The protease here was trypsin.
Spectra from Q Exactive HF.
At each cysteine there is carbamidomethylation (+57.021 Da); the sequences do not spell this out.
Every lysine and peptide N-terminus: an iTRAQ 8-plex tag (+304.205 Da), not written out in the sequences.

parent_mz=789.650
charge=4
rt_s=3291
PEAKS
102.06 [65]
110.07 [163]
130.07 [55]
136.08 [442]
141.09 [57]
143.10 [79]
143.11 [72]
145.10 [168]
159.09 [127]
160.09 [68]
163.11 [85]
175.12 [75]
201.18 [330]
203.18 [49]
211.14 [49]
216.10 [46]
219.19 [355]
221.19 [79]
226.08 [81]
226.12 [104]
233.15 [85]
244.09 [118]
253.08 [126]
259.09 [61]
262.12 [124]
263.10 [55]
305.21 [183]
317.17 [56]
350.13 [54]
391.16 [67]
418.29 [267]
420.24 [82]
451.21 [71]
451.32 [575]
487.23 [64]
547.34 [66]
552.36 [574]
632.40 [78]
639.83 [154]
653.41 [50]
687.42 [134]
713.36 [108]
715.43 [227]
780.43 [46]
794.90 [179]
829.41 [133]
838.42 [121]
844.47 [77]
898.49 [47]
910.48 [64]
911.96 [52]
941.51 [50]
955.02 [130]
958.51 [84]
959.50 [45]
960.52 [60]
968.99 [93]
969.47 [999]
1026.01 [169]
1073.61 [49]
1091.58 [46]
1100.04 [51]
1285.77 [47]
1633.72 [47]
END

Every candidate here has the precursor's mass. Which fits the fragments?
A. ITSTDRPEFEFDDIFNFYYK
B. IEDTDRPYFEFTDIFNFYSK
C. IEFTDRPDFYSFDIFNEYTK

(C)

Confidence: 99%
Fragment assignments:
451.32 → y1
552.36 → y2
715.43 → y3
844.47 → y4
958.51 → y5
418.29 → b1
547.34 → b2
910.48 → b5
639.83 → b8(2+)
713.36 → b9(2+)
794.90 → b10(2+)
838.42 → b11(2+)
911.96 → b12(2+)
969.47 → b13(2+)
1026.01 → b14(2+)
829.41 → b11-18(2+)
216.10 → int NE-28
226.08 → int NE-18
244.09 → int NE
262.12 → int FN
263.10 → int DF
350.13 → int SFD
391.16 → int FNE
102.06 → imm. E
136.08 → imm. Y